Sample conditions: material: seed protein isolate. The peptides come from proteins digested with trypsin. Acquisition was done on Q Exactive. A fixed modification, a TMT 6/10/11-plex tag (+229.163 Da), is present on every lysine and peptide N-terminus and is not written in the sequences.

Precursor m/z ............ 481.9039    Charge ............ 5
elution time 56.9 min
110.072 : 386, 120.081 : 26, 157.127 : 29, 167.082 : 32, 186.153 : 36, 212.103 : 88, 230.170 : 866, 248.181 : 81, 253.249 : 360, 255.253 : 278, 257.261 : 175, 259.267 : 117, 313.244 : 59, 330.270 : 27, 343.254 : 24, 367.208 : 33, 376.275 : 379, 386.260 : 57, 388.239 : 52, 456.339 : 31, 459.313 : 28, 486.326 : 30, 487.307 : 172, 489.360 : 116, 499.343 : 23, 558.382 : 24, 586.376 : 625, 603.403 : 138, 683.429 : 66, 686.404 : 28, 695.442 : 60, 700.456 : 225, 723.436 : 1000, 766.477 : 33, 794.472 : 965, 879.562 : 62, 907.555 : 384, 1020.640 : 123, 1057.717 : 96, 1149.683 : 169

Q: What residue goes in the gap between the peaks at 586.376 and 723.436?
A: Observed 137.060, residue mass 137.059, matched to histidine (H).

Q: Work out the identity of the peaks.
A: 376.28 y1 +K, 489.36 y2 +I, 603.40 y3 +N, 700.46 y4 +P, 1057.72 y5 +K, 388.24 b2 +SA, 487.31 b3 +V, 586.38 b4 +V, 723.44 b5 +H, 794.47 b6 +A, 907.56 b7 +L, 1020.64 b8 +L, 1149.68 b9 +E, 683.43 y4-NH3, 459.31 a3, 558.38 a4, 695.44 a5, 766.48 a6, 879.56 a7, 212.10 int. PN, 486.33 int. QK, 686.40 int. EAQK, 110.07 H immonium, 230.17 cleaved tag

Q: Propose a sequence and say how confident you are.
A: SAVVHALLEAQKPNIK [99%]

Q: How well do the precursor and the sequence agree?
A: Theoretical m/z = 481.9028, thus error = +2.4 ppm.